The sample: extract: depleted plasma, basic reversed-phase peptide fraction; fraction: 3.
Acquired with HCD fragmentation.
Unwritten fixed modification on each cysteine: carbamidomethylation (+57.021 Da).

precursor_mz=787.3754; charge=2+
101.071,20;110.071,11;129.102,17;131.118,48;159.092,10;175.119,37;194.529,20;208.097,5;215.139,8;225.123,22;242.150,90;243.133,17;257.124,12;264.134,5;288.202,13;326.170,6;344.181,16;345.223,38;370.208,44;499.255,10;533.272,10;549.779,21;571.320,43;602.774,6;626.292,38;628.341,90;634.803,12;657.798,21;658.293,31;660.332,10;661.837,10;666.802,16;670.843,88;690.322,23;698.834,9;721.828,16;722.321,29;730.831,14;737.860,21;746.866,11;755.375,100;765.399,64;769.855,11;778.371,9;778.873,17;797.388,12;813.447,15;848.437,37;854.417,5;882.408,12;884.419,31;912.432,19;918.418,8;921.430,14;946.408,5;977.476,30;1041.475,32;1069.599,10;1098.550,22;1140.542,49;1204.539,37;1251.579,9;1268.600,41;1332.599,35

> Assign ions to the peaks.
175.12 (y1 +R), 288.20 (y2 +L), 345.22 (y3 +G), 571.32 (y5 +PE), 628.34 (y6 +G), 765.40 (y7 +H), 912.43 (y8 +M(+15.99)), 1041.48 (y9 +E), 1204.54 (y10 +Y), 602.77 (y10²⁺), 1332.60 (y11 +Q), 666.80 (y11²⁺), 730.83 (y12²⁺ +Q), 242.15 (b2 +LQ), 370.21 (b3 +Q), 533.27 (b4 +Y), 946.41 (b7 +EM(+15.99)H), 848.44 (y8-CH4SO), 977.48 (y9-CH4SO), 1140.54 (y10-CH4SO), 1268.60 (y11-CH4SO), 634.80 (y11-CH4SO²⁺), 657.80 (y11-H2O²⁺), 658.29 (y11-NH3²⁺), 698.83 (y12-CH4SO²⁺), 721.83 (y12-H2O²⁺), 722.32 (y12-NH3²⁺), 225.12 (b2-NH3), 882.41 (b7-CH4SO), 918.42 (a7), 755.38 (p-CH4SO²⁺), 778.37 (p-H2O²⁺), 257.12 (int. QQ), 101.07 (imm(Q)), 110.07 (imm(H)), 778.87 (p-H2O²⁺ M+1)

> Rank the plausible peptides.
1. LQQYEM(+15.99)HGPEGLR	0.99